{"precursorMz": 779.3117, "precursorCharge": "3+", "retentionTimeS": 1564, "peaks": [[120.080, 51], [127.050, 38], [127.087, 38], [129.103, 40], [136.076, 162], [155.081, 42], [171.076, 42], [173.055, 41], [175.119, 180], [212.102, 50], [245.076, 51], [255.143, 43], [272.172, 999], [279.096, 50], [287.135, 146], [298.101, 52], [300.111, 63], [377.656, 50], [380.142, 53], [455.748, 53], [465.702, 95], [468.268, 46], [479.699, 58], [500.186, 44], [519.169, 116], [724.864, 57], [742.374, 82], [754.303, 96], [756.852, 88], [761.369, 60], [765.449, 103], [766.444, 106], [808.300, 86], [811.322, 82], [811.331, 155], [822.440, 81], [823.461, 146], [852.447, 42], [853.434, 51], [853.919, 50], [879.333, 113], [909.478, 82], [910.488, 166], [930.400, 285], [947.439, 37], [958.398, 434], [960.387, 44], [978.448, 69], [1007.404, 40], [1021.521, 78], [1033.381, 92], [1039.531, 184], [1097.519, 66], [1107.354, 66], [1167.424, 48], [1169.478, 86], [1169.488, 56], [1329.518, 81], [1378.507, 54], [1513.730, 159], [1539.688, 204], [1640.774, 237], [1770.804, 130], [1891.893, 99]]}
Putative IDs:
1. C(pyrocam)RPGYHGFPNC(cam)QAC(cam)TC(cam)DPR [0.75]
Measured neutral mass: 2334.913 Da
Assignments: 175.12 -> y_1 +R, 272.17 -> y_2 +P, 808.30 -> y_6, 879.33 -> y_7 +A, 1007.40 -> y_8 +Q, 1167.42 -> y_9 +C(cam), 1378.51 -> y_11 +PN, 300.11 -> b_2 +C(pyrocam)R, 754.30 -> b_6, 377.66 -> b_6(2+), 811.33 -> b_7 +G, 958.40 -> b_8 +F, 479.70 -> b_8(2+), 1169.49 -> b_10 +PN, 1329.52 -> b_11 +C(cam), 255.14 -> y_2-NH3, 380.14 -> b_3-NH3, 930.40 -> a_8, 127.09 -> internal PG-CO, 155.08 -> internal PG, 212.10 -> internal PN, 500.19 -> internal PNC(cam)Q, 120.08 -> Imm-F, 136.08 -> Imm-Y

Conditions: The origin of the sample is Homo sapiens. Digested with trypsin.